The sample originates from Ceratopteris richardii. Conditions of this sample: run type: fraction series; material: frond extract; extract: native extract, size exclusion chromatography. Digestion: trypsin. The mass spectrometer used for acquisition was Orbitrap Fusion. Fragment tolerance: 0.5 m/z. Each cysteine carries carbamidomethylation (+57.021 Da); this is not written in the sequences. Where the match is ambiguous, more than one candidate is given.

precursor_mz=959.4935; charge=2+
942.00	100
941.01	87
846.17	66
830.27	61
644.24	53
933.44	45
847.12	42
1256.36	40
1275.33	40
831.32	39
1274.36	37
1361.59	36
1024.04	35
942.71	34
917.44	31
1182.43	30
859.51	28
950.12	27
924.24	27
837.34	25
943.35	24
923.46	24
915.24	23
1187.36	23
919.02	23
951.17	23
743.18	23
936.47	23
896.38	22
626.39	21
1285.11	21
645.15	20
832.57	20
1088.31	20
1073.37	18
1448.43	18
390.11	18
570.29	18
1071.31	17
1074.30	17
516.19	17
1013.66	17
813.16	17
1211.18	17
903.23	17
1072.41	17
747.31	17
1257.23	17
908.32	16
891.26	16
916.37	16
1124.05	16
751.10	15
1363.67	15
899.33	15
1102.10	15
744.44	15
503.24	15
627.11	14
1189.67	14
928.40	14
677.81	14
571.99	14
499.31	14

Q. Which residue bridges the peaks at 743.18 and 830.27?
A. Subtraction gives 87.09, which matches the residue mass of serine (S) (87.03).

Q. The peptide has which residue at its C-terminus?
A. K, lysine.

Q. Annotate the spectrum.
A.
mz,ion
516.19,y4
627.11,b6-NH3 or y5-NH3
644.24,y5 or b6
743.18,y6
830.27,y7
831.32,y7 isotope
846.17,b8
847.12,b8 isotope
950.12,precursor-H2O 2+
1071.31,b10-NH3
1088.31,b10
1187.36,y10
1256.36,b12-H2O
1257.23,b12-H2O isotope
1274.36,y11 or b12
1361.59,y12
1448.43,y13

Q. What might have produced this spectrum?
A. LIENSSSDIESVQQQLK
Probability: 0.99
Competing matches: -

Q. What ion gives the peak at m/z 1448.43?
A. The ion y13 accounts for m/z 1448.43: the last 13 residues (SSSDIESVQQQLK), charge 1+.

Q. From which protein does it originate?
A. Uncharacterized protein (KP509_25G000400, A0A8T2RPB3), residues 210 to 226.

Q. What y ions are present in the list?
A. y4, y6, y7, y10, y12 and y13.